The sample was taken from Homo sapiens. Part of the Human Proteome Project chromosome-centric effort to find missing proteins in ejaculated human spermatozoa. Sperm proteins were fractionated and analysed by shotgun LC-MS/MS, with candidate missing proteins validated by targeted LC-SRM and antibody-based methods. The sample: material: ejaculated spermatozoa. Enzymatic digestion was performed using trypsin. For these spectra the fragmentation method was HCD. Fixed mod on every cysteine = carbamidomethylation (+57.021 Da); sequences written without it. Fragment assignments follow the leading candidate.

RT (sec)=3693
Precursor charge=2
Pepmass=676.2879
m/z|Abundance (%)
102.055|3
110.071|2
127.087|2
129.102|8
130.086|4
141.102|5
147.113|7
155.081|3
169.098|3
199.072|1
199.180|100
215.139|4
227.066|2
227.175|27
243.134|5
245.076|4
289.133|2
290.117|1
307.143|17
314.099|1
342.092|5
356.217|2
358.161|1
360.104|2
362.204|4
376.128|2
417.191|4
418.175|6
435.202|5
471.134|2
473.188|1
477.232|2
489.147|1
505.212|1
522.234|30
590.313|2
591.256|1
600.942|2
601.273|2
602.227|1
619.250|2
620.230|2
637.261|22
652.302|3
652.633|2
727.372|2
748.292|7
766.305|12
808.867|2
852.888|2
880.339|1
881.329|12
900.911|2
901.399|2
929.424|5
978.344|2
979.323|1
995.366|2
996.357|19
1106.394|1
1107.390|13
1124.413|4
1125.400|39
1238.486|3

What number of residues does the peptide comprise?
Length: 11 residues.

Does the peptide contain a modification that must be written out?
Yes, this peptide has deamidation on N7.

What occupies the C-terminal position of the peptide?
It is lysine (K).

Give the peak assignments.
102.06: immonium E; 129.10: y1-H2O; 130.09: y1-NH3; 147.11: y1; 199.18: a2; 215.14: internal IE-CO; 227.07: internal ED-H2O; 227.18: b2; 243.13: internal IE; 245.08: internal ED; 289.13: y2-H2O; 290.12: y2-NH3; 307.14: y2; 342.09: internal EDD-H2O; 356.22: b3; 358.16: internal IED; 360.10: internal EDD; 376.13: internal SQC; 417.19: y3-H2O; 418.18: y3-NH3; 435.20: y3; 473.19: internal IEDD; 489.15: internal EDDE; 505.21: y4-NH3; 522.23: y4; 619.25: y5-H2O; 620.23: y5-NH3; 637.26: y5; 748.29: y6-H2O; 766.31: y6; 881.33: y7; 978.34: y8-H2O; 979.32: y8-NH3; 996.36: y8; 1107.39: y9-H2O; 1125.40: y9; 1238.49: y10

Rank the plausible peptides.
LIEDDEN[+0.9840]SQCK (99%)

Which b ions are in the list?
b2 and b3.